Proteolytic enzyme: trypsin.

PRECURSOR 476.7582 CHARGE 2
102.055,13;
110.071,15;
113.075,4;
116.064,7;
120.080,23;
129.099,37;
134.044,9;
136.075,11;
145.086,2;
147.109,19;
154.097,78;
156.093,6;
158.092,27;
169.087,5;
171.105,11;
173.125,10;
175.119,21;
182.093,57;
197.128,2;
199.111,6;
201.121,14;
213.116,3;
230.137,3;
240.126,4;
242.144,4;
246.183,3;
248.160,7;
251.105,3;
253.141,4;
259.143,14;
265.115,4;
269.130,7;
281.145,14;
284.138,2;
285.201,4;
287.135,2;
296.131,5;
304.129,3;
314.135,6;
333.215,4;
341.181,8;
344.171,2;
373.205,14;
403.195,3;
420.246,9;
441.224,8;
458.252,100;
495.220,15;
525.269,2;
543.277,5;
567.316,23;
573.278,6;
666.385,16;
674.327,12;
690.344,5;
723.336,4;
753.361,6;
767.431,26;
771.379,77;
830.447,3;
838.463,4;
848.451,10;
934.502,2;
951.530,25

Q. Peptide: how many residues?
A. Residues: 9.

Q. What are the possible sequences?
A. NATVFSSVK, probability 99%

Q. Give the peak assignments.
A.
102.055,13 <none>;
110.071,15 <none>;
113.075,4 <none>;
116.064,7 <none>;
120.080,23 <F immonium>;
129.099,37 <none>;
134.044,9 <none>;
136.075,11 <none>;
145.086,2 <none>;
147.109,19 <none>;
154.097,78 <none>;
156.093,6 <none>;
158.092,27 <a2>;
169.087,5 <none>;
171.105,11 <none>;
173.125,10 <none>;
175.119,21 <none>;
182.093,57 <none>;
197.128,2 <none>;
199.111,6 <none>;
201.121,14 <none>;
213.116,3 <none>;
230.137,3 <none>;
240.126,4 <none>;
242.144,4 <none>;
246.183,3 <y2>;
248.160,7 <none>;
251.105,3 <none>;
253.141,4 <none>;
259.143,14 <a3>;
265.115,4 <none>;
269.130,7 <none>;
281.145,14 <none>;
284.138,2 <none>;
285.201,4 <none>;
287.135,2 <b3>;
296.131,5 <none>;
304.129,3 <none>;
314.135,6 <none>;
333.215,4 <y3>;
341.181,8 <none>;
344.171,2 <none>;
373.205,14 <none>;
403.195,3 <none>;
420.246,9 <y4>;
441.224,8 <none>;
458.252,100 <none>;
495.220,15 <none>;
525.269,2 <none>;
543.277,5 <none>;
567.316,23 <y5>;
573.278,6 <none>;
666.385,16 <y6>;
674.327,12 <none>;
690.344,5 <none>;
723.336,4 <none>;
753.361,6 <none>;
767.431,26 <y7>;
771.379,77 <none>;
830.447,3 <none>;
838.463,4 <y8>;
848.451,10 <none>;
934.502,2 <none>;
951.530,25 <none>

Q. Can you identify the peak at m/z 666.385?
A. m/z: 666.385 | Ion: y6 | Description: the last 6 residues (VFSSVK), charge 1+

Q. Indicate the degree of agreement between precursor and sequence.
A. Taking 476.7585 as the calculated m/z, the error equals -0.7 ppm.